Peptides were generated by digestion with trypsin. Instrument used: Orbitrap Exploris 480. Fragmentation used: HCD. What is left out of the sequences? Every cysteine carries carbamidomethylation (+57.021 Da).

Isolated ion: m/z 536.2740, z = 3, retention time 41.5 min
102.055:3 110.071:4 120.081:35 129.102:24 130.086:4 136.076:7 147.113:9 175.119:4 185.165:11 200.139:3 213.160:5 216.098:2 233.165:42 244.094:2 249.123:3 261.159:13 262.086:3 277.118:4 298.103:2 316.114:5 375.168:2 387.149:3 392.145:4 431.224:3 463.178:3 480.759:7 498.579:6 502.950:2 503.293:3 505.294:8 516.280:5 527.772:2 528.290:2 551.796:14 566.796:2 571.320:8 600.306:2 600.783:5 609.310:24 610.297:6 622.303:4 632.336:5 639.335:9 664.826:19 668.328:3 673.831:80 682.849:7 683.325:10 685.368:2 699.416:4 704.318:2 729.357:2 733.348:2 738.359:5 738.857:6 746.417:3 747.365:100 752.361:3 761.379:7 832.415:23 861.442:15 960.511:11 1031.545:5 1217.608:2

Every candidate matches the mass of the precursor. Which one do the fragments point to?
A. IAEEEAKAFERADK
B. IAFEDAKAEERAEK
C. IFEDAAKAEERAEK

The peptide is IFEDAAKAEERAEK (C). Matched b and y ions per candidate: 2 for A, 10 for B and 15 for C.

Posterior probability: 99%
Peak assignments: 102.055 [E immonium], 120.081 [F immonium], 129.102 [y1-H2O], 130.086 [y1-NH3], 147.113 [y1], 200.139 [internal AK], 233.165 [a2], 249.123 [internal FE-CO], 261.159 [b2], 277.118 [internal FE], 298.103 [internal EDA-H2O], 316.114 [internal EDA], 387.149 [internal EDAA], 392.145 [internal FED], 480.759 [y8^2+], 498.579 [y13^3+], 503.293 [y4], 516.280 [y9^2+], 551.796 [y10^2+], 600.306 [y11-H2O^2+], 609.310 [y11^2+], 622.303 [b11-NH3^2+], 632.336 [y5], 664.826 [y12-H2O^2+], 673.831 [y12^2+], 738.359 [y13-H2O^2+], 738.857 [y13-NH3^2+], 747.365 [y13^2+], 761.379 [y6], 832.415 [y7], 960.511 [y8], 1031.545 [y9], 1217.608 [y11]